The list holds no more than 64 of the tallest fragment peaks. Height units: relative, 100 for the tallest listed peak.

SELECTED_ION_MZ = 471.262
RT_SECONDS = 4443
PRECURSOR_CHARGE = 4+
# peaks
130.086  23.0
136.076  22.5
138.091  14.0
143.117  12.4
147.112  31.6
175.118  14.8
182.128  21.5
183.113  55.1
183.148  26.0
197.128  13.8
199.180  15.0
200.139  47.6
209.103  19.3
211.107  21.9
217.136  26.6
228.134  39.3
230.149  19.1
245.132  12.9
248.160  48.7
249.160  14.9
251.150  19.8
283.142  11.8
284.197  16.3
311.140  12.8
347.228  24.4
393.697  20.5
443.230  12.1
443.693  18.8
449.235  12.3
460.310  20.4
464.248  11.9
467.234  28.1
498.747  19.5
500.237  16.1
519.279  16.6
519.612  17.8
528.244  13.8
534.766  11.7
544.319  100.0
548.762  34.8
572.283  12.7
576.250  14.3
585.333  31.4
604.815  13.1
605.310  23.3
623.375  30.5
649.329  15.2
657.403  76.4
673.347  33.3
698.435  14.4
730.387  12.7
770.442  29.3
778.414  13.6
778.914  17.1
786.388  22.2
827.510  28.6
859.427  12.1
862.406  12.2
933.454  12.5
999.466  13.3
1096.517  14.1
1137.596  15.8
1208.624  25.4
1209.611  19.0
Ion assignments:
mz,ion
147.112,y(1) +K
248.160,y(2) +T
347.228,y(3) +V
460.310,y(4) +I
623.375,y(5) +Y
770.442,y(6) +F
1137.596,y(9) +TEH
1208.624,y(10) +A
604.815,y(10)^2
673.347,y(11)^2 +H
449.235,y(11)^3
778.414,y(13)^2 +PL
519.279,y(13)^3
228.134,b(2) +VQ
130.086,y(1)-NH3
230.149,y(2)-H2O
211.107,b(2)-NH3
200.139,a(2)
649.329,int(PLHATE)
136.076,immonium Y
519.612,y(13)^3+i
778.914,y(13)^2+i
Peptide: VQVPLHATEHFYIVTK
Estimated probability: 99%
Calculated monoisotopic mass: 1881.0149 Da
Matched intensity: 37%
Bond coverage: 11 of 15
Protein's organism: Mytilus edulis

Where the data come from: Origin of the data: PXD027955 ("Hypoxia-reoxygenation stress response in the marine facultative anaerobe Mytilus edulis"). organism=Mytilus edulis. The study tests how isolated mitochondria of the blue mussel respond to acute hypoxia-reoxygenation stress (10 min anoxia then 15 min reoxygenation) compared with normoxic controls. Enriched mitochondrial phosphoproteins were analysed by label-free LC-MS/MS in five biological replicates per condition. The sample: material: digestive gland mitochondria; extract: phosphoprotein enrichment; treatment: hypoxia-reoxygenation (10 min anoxia, 15 min reoxygenation). The proteins had been digested by trypsin. The data come from Q Exactive.